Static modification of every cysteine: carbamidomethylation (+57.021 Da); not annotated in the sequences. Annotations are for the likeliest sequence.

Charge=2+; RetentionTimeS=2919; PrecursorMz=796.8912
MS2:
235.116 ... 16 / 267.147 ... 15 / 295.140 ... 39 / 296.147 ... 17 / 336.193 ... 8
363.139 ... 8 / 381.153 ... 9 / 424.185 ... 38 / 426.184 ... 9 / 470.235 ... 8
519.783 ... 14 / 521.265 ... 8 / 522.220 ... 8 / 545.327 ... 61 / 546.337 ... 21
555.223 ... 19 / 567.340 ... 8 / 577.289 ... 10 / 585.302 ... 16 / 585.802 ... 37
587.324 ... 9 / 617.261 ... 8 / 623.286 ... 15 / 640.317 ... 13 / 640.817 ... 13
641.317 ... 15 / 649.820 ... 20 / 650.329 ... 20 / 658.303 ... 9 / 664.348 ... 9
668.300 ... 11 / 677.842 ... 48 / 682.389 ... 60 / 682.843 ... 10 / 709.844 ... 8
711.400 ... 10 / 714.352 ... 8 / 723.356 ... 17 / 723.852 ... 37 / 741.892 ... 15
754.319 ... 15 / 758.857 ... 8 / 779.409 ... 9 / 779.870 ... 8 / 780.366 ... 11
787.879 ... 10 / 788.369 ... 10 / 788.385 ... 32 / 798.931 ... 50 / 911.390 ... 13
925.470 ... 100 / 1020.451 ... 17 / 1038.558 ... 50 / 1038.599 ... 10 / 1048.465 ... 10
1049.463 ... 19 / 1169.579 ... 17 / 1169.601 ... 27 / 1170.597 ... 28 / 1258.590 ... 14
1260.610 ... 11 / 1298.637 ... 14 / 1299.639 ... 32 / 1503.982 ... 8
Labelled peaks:
545.327,y5
682.389,y6 +H
925.470,y8 +EN
1038.558,y9 +I
519.783,y9(2+)
1169.601,y10 +M
585.302,y10(2+)
1298.637,y11 +E
649.820,y11(2+)
723.356,y12(2+) +F
295.140,b2 +FF
424.185,b3 +E
555.223,b4 +M
668.300,b5 +I
911.390,b7 +EN
1048.465,b8 +H
1258.590,b10 +PL
723.852,b12(2+) +ST
779.409,y7-17
640.817,y11-18(2+)
641.317,y11-17(2+)
714.352,y12-18(2+)
267.147,a2
640.317,a5
1020.451,a8
787.879,p-18(2+)
788.385,p-17(2+)
235.116,internal HP
363.139,internal ENH-18
381.153,internal ENH
1170.597,y10 13C
Best hit: FFEMIENHPLSTK
Confidence: 99%
Modifications: none | Calculated monoisotopic mass: 1591.7705 Da | Mass error: -1.6 ppm | Matched intensity: 60% | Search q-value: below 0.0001 | Source protein: Ubiquitin conjugation factor E4 B (UBE4B, O95155)

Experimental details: Sampled organism(s): Homo sapiens. Recorded for this sample: material: esophagogastric junction tissue. Cleavage enzyme: trypsin. Measurements were performed with autoflex as the instrument.